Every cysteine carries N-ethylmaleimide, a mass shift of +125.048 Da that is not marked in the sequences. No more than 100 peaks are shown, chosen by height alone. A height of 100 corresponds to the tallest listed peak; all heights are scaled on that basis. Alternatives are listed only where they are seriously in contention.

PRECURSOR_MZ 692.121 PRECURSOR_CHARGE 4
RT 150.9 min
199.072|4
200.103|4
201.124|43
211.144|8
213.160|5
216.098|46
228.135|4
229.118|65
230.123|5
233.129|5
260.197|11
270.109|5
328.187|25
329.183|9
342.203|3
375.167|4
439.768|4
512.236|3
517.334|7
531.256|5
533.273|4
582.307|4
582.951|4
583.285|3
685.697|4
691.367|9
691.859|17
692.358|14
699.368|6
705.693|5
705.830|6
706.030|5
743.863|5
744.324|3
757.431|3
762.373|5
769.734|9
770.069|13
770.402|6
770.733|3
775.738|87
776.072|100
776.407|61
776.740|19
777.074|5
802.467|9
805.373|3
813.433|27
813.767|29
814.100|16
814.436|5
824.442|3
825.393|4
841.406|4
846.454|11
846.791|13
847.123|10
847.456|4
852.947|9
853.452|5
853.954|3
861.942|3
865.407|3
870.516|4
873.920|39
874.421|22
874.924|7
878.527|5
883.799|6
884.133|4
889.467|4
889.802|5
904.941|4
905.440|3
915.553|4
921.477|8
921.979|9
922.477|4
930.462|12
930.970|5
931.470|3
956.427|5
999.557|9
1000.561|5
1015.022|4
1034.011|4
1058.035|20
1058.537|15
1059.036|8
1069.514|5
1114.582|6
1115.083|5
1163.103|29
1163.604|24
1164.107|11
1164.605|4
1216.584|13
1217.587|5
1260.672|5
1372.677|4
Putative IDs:
- VEVLPISWHGHLHSEELGIDEKLK (almost certain)
Explained intensity: 66%; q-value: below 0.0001; Protein: LD21067p (PAPLA1, Q9VLS7); Species: Drosophila melanogaster
What each peak is: [(201.124, "a2"), (211.144, "internal-LP"), (213.160, "internal-VL"), (229.118, "b2"), (230.123, "b2 13C"), (260.197, "y2"), (328.187, "b3"), (342.203, "internal-EVL"), (517.334, "y4"), (699.368, "y12(2+)"), (705.693, "y18(3+)"), (706.030, "y18(3+) 13C"), (775.738, "y20(3+)"), (776.072, "y20(3+) 13C"), (776.407, "y20(3+) 13C2"), (776.740, "y20(3+) 13C3"), (802.467, "y7"), (813.433, "y21(3+)"), (813.767, "y21(3+) 13C"), (814.100, "y21(3+) 13C2"), (814.436, "y21(3+) 13C3"), (824.442, "y14(2+)"), (846.454, "y22(3+)"), (846.791, "y22(3+) 13C"), (847.123, "y22(3+) 13C2"), (847.456, "y22(3+) 13C3"), (852.947, "y15(2+)"), (853.452, "y15(2+) 13C"), (853.954, "y15(2+) 13C2"), (889.467, "y23(3+)"), (889.802, "y23(3+) 13C"), (915.553, "y8"), (921.477, "y16(2+)"), (921.979, "y16(2+) 13C"), (922.477, "y16(2+) 13C2"), (1058.035, "y18(2+)"), (1058.537, "y18(2+) 13C"), (1059.036, "y18(2+) 13C2"), (1114.582, "y19(2+)"), (1115.083, "y19(2+) 13C"), (1163.103, "y20(2+)"), (1163.604, "y20(2+) 13C"), (1164.107, "y20(2+) 13C2"), (1164.605, "y20(2+) 13C3"), (1260.672, "y11")]

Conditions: The biological source of the sample is Drosophila melanogaster. Proteolysis was carried out with trypsin. Mass spectrometer: Q Exactive Plus. Fragmentation method: HCD.